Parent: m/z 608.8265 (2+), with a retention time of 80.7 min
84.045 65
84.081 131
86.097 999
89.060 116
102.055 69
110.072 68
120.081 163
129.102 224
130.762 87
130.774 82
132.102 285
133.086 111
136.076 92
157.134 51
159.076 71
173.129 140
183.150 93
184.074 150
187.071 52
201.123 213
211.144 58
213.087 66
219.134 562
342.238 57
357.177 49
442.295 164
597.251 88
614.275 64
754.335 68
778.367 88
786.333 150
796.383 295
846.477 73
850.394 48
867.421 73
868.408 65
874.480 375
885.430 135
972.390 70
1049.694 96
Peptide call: QELNELSAISL (0.90)
PTMs: none; Chemical formula: C52H89N13O20; Calculated mass: 1215.6347 Da; Precursor mass error: +3.1 ppm; Matched intensity: 51%; Bonds covered: 4 of 10; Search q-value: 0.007; Organism: Homo sapiens
Marked peaks: 132.102 is y1; 219.134 is y2; 614.275 is b5; 885.430 is b8; 201.123 is y2-H2O; 597.251 is b5-NH3; 796.383 is b7-H2O; 867.421 is b8-H2O; 868.408 is b8-NH3; 159.076 is SA internal; 357.177 is ELN internal; 84.045 is immonium E-H2O; 86.097 is immonium L/I; 102.055 is immonium E

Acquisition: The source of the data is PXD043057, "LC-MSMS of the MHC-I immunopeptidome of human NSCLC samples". Species: Homo sapiens. Recorded for this sample: material: lung tumor tissue; clinical group: non-small cell lung carcinoma; extract: MHC class I immunoprecipitation (W6/32), eluted peptides. Digestion enzyme: none used. The spectra were recorded on orbitrap.